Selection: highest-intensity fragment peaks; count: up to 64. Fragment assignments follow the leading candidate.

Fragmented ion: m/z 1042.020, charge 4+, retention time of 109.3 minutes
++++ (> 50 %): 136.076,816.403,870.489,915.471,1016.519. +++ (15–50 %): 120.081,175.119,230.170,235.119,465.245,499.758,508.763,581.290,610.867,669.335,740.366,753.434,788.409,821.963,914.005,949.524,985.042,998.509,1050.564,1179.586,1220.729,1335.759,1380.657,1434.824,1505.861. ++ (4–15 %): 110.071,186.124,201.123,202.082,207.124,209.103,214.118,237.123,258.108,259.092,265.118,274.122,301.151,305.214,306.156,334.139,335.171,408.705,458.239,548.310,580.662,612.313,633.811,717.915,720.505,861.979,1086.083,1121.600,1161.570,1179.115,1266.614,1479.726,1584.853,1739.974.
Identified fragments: 110.07 = imm. H, 120.08 = imm. F, 136.08 = imm. Y, 175.12 = y1, 186.12 = NV-CO internal, 201.12 = VT internal, 202.08 = SN internal, 207.12 = PH-CO internal, 209.10 = HA internal, 214.12 = NV internal, 235.12 = PH internal, 237.12 = TY-CO internal, 258.11 = ADA internal, 259.09 = EE internal, 265.12 = TY internal, 274.12 = AAM internal, 301.15 = SNV internal, 305.21 = intact tag, 306.16 = PHA internal, 465.25 = b1, 548.31 = y12^3+, 580.66 = y13^3+, 610.87 = y8^2+, 612.31 = b2, 669.34 = b3, 717.92 = y10^2+, 720.51 = y3, 753.43 = y11^2+, 788.41 = a4, 816.40 = b4, 821.96 = y12^2+, 861.98 = y13-NH3^2+, 870.49 = y13^2+, 914.01 = y14^2+, 915.47 = b5, 949.52 = y15^2+, 985.04 = y16^2+, 998.51 = b6-H2O, 1016.52 = b6, 1050.56 = y17^2+, 1086.08 = y18^2+, 1121.60 = y19^2+, 1161.57 = b7-H2O, 1179.12 = y20^2+, 1179.59 = b7, 1220.73 = y8, 1266.61 = b8, 1335.76 = y9, 1380.66 = b9, 1434.82 = y10, 1479.73 = b10, 1505.86 = y11, 1739.97 = y13
Call: [+304.2071]-C[+57.0215]FGFVTYSNVEEADAAMAASPHAVDGNTVELK[+304.2071]R
Confidence: 0.99
Modifications: a TMTpro tag on the N-terminus, carbamidomethylation on C1 and a TMTpro tag on K32; Chemical formula: C169[13C]14H284N44[15N]4O58S2; Theoretical neutral mass: 4164.0542 Da; Explained intensity: 85%; Bond coverage: 25 of 32; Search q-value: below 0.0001; Source protein: Heterogeneous nuclear ribonucleoprotein A0 (HNRNPA0, Q13151); Taxon: Homo sapiens; Measured neutral mass: 4164.051 Da

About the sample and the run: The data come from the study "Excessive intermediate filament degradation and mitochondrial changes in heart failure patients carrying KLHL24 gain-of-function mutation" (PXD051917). This sample is of Homo sapiens origin. Protein digestion was performed with trypsin. Fragmentation by HCD; spectra measured on Orbitrap Exploris 480.